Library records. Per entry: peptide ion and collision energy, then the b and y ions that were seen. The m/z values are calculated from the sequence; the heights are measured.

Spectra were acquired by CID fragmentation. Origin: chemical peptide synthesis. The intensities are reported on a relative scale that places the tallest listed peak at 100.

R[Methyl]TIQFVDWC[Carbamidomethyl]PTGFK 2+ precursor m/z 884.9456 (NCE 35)
```text
(294.181,3) [y2+]
(351.203,11) [y3+]
(385.256,2) [b3+]
(452.250,3) [y4+]
(505.724,2) [y8++]
(513.314,5) [b4+]
(549.303,50) [y5+]
(610.798,2) [b9++]
(628.792,3) [y10++]
(660.383,4) [b5+]
(692.821,6) [y11++]
(709.334,12) [y6+]
(738.359,3) [b12++]
(749.363,4) [y12++]
(759.451,16) [b6+]
(799.887,2) [y13++]
(811.893,2) [b13++]
(874.478,100) [b7+]
(895.413,56) [y7+]
(1010.440,14) [y8+]
(1060.557,18) [b8+]
(1109.508,3) [y9+]
(1220.588,60) [b9+]
(1256.577,4) [y10+]
(1418.688,9) [b11+]
(1475.710,7) [b12+]
(1497.719,2) [y12+]
(1598.767,2) [y13+]
(1622.778,6) [b13+]
```

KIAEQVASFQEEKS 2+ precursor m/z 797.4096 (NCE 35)
```text
(234.145,3) [y2+]
(242.186,3) [b2+]
(313.223,6) [b3+]
(363.187,16) [y3+]
(414.235,3) [b8++]
(442.266,15) [b4+]
(492.230,13) [y4+]
(570.325,10) [b5+]
(616.320,6) [b11++]
(620.289,16) [y5+]
(641.302,15) [y11++]
(669.393,54) [b6+]
(680.841,5) [b12++]
(733.362,4) [y13++]
(740.430,60) [b7+]
(744.888,20) [b13++]
(767.357,33) [y6+]
(827.462,27) [b8+]
(854.389,73) [y7+]
(925.426,95) [y8+]
(974.531,36) [b9+]
(1024.495,42) [y9+]
(1102.589,53) [b10+]
(1152.553,32) [y10+]
(1231.632,78) [b11+]
(1281.596,21) [y11+]
(1352.633,57) [y12+]
(1360.674,100) [b12+]
(1465.717,22) [y13+]
```

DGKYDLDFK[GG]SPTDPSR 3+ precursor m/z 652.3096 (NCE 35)
```text
(262.151,1) [y2+]
(301.151,3) [b3+]
(336.669,24) [y6++]
(359.204,63) [y3+]
(380.185,8) [y7++]
(404.180,1) [b7++]
(464.214,8) [b4+]
(474.231,8) [y4+]
(477.714,8) [b8++]
(501.254,17) [y8++]
(575.278,53) [y5+]
(579.241,16) [b5+]
(598.783,45) [b9++]
(632.302,12) [y10++]
(642.299,24) [b10++]
(672.331,100) [y6+]
(688.844,12) [y11++]
(690.825,2) [b11++]
(692.325,22) [b6+]
(741.349,14) [b12++]
(746.357,8) [y12++]
(759.363,90) [y7+]
(798.862,24) [b13++]
(807.352,36) [b7+]
(827.889,19) [y13++]
(847.389,3) [b14++]
(890.905,3) [b15++]
(891.936,1) [y14++]
(920.447,2) [y15++]
(954.420,25) [b8+]
(1001.501,3) [y8+]
(1196.558,7) [b9+]
(1283.590,8) [b10+]
```

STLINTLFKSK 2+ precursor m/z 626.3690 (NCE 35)
```text
(189.087,2) [b2+]
(234.145,12) [y2+]
(302.171,15) [b3+]
(362.240,9) [y3+]
(415.255,7) [b4+]
(419.245,2) [y7++]
(475.787,16) [y8++]
(509.308,25) [y4+]
(529.298,3) [b5+]
(532.329,62) [y9++]
(582.853,11) [y10++]
(723.440,28) [y6+]
(743.430,3) [b7+]
(837.483,100) [y7+]
(890.498,3) [b8+]
(950.567,47) [y8+]
(1018.593,2) [b9+]
(1063.651,18) [y9+]
(1105.625,8) [b10+]
```